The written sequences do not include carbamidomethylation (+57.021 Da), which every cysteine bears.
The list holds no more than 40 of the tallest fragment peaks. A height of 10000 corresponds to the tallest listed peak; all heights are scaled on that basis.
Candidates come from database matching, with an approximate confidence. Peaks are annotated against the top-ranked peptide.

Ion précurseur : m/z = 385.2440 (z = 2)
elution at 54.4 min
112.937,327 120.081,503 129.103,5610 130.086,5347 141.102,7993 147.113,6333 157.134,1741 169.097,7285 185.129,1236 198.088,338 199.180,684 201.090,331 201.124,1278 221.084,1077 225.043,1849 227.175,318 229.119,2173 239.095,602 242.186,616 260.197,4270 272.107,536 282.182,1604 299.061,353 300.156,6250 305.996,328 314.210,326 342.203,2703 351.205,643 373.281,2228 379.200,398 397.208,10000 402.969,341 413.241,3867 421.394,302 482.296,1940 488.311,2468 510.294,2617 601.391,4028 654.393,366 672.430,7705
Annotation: 147.11 (y1 +K) | 260.20 (y2 +L) | 373.28 (y3 +I) | 488.31 (y4 +D) | 601.39 (y5 +I) | 672.43 (y6 +A) | 169.10 (b2 +PA) | 282.18 (b3 +I) | 397.21 (b4 +D) | 510.29 (b5 +I) | 129.10 (y1-H2O) | 130.09 (y1-NH3) | 242.19 (y2-H2O) | 379.20 (b4-H2O) | 141.10 (a2) | 482.30 (a5) | 157.13 (internal AI-CO) | 185.13 (internal AI) | 199.18 (internal IL-CO) | 201.12 (internal ID-CO) | 227.18 (internal IL) | 229.12 (internal ID) | 300.16 (internal AID) | 342.20 (internal IDI) | 413.24 (internal AIDI)
Interpretation: PAIDILK (0.99)
Chemical formula: C36H64N8O10
Protein: Valine--tRNA ligase (valS, Q180A1)
Residues: 373-379
Observed mass: 768.473 Da
Residues whose order the peaks leave open: none

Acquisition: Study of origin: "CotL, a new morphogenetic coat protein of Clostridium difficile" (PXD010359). Taxon: Clostridioides difficile 630. Recorded for this sample: strain: 630; material: spores; extract: total spore proteins, urea 8 M. Protease used: trypsin. The spectra come from Q Exactive HF, and fragmentation was by HCD.